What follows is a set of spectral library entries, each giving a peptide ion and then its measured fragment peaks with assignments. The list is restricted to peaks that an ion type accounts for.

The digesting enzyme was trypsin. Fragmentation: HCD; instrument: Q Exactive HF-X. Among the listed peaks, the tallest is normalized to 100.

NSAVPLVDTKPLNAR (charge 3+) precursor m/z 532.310
169.1359 6 int. VP-CO
174.0898 19 a2
175.1217 7 y1
183.1517 22 int. PL-CO
184.0739 4 b2-H2O
185.0583 3 b2-NH3
197.1316 3 int. VP
202.0850 38 b2
211.1470 30 int. PL
212.1476 3 int. PL+i
230.1529 6 int. TK
245.1275 6 a3
255.1119 11 b3-H2O
256.0949 8 b3-NH3
273.1229 36 b3
285.6756 3 y5(2+)
310.2163 11 int. VPL
372.1908 4 b4
400.2480 7 y7(2+)
425.2446 17 int. PLVD
451.2366 2 b5-H2O
457.7623 3 y8(2+)
507.2978 18 y9(2+)
526.2933 4 int. PLVDT
563.8394 11 y10(2+)
570.3435 51 y5
603.3607 5 y11-H2O(2+)
603.8606 5 y11-H2O(2+)+i
612.3673 100 y11(2+)
654.3923 6 int. PLVDTK
661.9022 14 y12(2+)
697.4189 4 y13(2+)
698.4371 11 y6
799.4889 16 y7
914.5165 25 y8
1013.5875 16 y9
1223.7244 5 y11
How sure: confident, 99%

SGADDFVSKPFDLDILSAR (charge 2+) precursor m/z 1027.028
120.0825 4 imm(F)
175.1216 5 y1
216.1371 8 int. SK
331.1306 7 b4
333.1927 5 y3
342.2065 5 int. LDI
378.1342 3 int. DDF
428.1476 13 b5-H2O
446.1610 11 b5
559.3624 23 y5
565.2319 7 a6
575.2156 12 b6-H2O
593.2274 21 b6
664.3007 9 a7
674.2880 6 b7-H2O
692.2971 19 b7
730.9156 3 y13(2+)
761.3119 4 b8-H2O
779.3292 7 b8
787.4779 14 y7
804.4542 13 y14(2+)
861.9683 9 y15(2+)
902.5009 4 y8
907.4281 7 b9
1018.0255 10 prec-H2O(2+)
1049.5734 4 y9
1146.6293 100 y10
1266.5835 5 b12
1274.7261 13 y11
1361.7596 34 y12
1460.8268 9 y13
1494.6934 4 b14
How sure: confident, 99%

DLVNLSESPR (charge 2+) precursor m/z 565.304
102.0566 7 imm(E)
200.1418 8 int. NL-CO
201.1260 100 a2
214.1216 18 int. VN
228.1371 7 int. NL
229.1214 94 b2
255.1482 8 y2-NH3
272.1749 7 y2
328.1904 14 b3
359.2085 18 y3
442.2330 7 b4
488.2525 16 y4
575.2859 73 y5
688.3713 33 y6
785.3903 11 y7-NH3
802.4156 95 y7
884.4578 7 y8-NH3
901.4853 28 y8
How sure: confident, 99%

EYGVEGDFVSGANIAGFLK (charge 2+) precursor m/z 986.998
120.0827 11 imm(F)
129.1041 36 y1-H2O
136.0775 43 imm(Y)
147.1146 15 y1
157.0993 11 int. GV
185.1311 8 int. IA
229.1216 8 int. VE
260.2000 12 y2
265.1216 22 a2
275.1064 32 b2-H2O
286.1436 10 int. GVE
293.1170 10 b2
302.1021 10 int. EGD
332.1285 14 b3-H2O
350.1392 42 b3
391.2025 6 int. FVSG
407.2716 7 y3
431.2008 31 b4-H2O
464.2932 25 y4
535.3309 31 y5
560.2411 14 b5-H2O
578.2550 8 b5
648.4176 8 y6
732.2901 10 b7-H2O
750.3035 6 b7
762.4622 14 y7
890.5221 35 y9
897.3736 8 b8
977.5536 100 y10
1076.6233 40 y11
1223.6927 26 y12
1338.7214 11 y13
1395.7426 44 y14
1506.7858 6 y15-H2O
1524.7888 34 y15
How sure: confident, 99%

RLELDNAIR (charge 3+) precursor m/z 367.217
102.0566 19 imm(E)
158.0942 12 y1-NH3
175.1214 74 y1
191.1204 10 b3-H2O(2+)
270.1959 35 b2
288.2066 56 y2
359.2438 34 y3
371.2449 20 a3
381.2294 8 b3-H2O
399.2403 100 b3
456.2631 18 y4-NH3
473.2891 39 y4
484.3328 9 a4
512.3259 40 b4
571.2896 30 y5-NH3
588.3177 16 y5
627.3544 30 b5
741.3968 12 b6
How sure: confident, 99%